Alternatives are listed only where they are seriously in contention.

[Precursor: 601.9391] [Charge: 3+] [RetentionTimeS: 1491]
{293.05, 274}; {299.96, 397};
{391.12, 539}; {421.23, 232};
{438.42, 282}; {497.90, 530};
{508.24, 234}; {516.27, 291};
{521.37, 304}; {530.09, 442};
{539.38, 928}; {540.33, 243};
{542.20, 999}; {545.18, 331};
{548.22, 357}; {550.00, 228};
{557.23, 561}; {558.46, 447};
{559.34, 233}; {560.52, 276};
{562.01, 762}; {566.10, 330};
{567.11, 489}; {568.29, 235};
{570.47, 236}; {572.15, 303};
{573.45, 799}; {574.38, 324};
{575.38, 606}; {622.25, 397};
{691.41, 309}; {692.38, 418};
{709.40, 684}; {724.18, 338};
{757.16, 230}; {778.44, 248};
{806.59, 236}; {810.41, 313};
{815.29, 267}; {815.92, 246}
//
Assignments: {"y3 +FVR": 421.23, "y4 +S": 508.24, "y5 +N": 622.25, "y6 +S": 709.40, "y7 +T": 810.41, "y10 2+ +SDT": 557.23, "b7": 691.41, "b8 +S": 778.44, "b10 2+ +DT": 497.90, "b11 2+ +T": 548.22, "b14 2+ +SNS": 692.38, "b9-H2O 2+": 438.42, "b16-H2O 2+": 806.59, "b16 2+ or y16-H2O 2+": 815.29}
Likeliest peptide: RSDGSTSSDTTSNSFVR, 99%
Elemental formula: C70H114N24O32
Calculated mass: 1802.8031 Da
Mass error: -4.2 ppm
Bonds covered: 7 of 16
Measured neutral mass: 1802.795 Da
Residues the ladder does not order: R1-S7, D9-T10, F15-R17

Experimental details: Organisms in this study: Mus musculus and Rattus norvegicus. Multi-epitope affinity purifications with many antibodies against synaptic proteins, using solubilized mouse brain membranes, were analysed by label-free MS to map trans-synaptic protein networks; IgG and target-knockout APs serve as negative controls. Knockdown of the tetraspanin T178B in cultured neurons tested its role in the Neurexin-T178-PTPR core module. Experimental condition: material: brain membrane fraction; treatment: affinity purification with anti-CAC1A; method: Orbitrap Elite, CID top10. Protease: trypsin. The method of fragmentation was CID. Fragment m/z values are accurate only to about 0.5.